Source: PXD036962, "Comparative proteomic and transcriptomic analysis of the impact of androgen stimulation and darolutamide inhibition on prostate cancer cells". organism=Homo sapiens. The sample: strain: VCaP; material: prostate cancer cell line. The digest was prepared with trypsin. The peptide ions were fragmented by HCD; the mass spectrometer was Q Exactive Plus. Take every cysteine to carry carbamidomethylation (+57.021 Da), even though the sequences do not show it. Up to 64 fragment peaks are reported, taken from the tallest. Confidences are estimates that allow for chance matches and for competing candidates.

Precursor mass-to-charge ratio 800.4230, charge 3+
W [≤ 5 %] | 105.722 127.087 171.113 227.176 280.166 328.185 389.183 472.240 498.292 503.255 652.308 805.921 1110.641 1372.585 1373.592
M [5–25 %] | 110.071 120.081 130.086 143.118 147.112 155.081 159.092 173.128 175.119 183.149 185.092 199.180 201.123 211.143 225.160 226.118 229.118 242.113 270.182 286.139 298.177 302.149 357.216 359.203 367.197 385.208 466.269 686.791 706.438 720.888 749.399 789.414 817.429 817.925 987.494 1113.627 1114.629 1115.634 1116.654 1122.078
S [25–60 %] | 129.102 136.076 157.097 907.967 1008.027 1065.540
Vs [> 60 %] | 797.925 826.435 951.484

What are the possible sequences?
GVLDLSYGPGPSLRPQNVTSWR
Probability correct: 0.99

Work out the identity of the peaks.
- y1, 175.119
- y8, 987.494
- y12^2, 720.888
- y13^2, 749.399
- y14^2, 797.925
- y15^2, 826.435
- y16^2, 907.967
- y17^2, 951.484
- y18^2, 1008.027
- y19^2, 1065.540
- y20^2, 1122.078
- b2, 157.097
- b3, 270.182
- b4, 385.208
- b5, 498.292
- y14-17^2, 789.414
- y15-18^2, 817.429
- y15-17^2, 817.925
- b4-18, 367.197
- a2, 129.102
- a4, 357.216
- int. GP-28, 127.087
- int. GP, 155.081
- int. LS-28, 173.128
- int. PS, 185.092
- int. LS, 201.123
- int. PQ, 226.118
- int. LD, 229.118
- int. GPS, 242.113
- int. PSL-18, 280.166
- int. PSL, 298.177
- int. VLD, 328.185
- immonium Y, 136.076
- immonium W, 159.092

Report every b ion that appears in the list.
b2, b3, b4 and b5.

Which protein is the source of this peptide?
Protein PRRC2B (PRRC2B, Q5JSZ5), residues 189 to 210.